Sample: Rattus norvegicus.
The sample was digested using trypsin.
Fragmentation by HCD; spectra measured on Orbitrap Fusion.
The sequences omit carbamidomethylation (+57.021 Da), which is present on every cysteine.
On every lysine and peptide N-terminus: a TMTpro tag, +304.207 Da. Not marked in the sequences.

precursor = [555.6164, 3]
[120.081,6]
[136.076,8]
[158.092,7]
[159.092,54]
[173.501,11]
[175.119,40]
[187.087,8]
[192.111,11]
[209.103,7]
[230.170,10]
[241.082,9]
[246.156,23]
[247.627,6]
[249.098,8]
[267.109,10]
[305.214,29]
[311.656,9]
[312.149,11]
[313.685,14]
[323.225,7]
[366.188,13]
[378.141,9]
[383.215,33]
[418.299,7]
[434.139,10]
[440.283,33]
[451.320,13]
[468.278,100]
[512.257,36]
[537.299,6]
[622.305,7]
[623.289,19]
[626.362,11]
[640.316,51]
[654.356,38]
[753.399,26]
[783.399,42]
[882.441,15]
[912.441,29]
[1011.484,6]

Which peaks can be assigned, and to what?
y1 +R at 175.12, y2 +A at 246.16, y3 +H at 383.22, y3++ at 192.11, y4 +E at 512.26, y5 +Q at 640.32, y6 +L at 753.40, y7 +E at 882.44, y8 +E at 1011.48, b1 +Y at 468.28, b2 +W at 654.36, b3 +E at 783.40, b4 +E at 912.44, y1-NH3 at 158.09, y3-NH3 at 366.19, y4-H2O++ at 247.63, y5-H2O at 622.31, y5-NH3 at 623.29, y5-H2O++ at 311.66, y5-NH3++ at 312.15, a1 at 440.28, a2 at 626.36, int. HA at 209.10, int. EH-H2O at 249.10, int. EH at 267.11, imm Y at 136.08, imm W at 159.09, tag ion at 305.21

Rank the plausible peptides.
YWEELQEHAR
Match confidence: 0.99

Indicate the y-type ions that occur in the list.
y1, y2, y3, y4, y5, y6, y7 and y8.

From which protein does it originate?
Spectrin repeat containing nuclear envelope protein 1 (Syne1, A0ABK0LEP2), residues 1520 to 1529.

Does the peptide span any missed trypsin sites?
The peptide contains none.

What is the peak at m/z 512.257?
It is y4 at m/z 512.257: the last 4 residues (EHAR), charge 1+.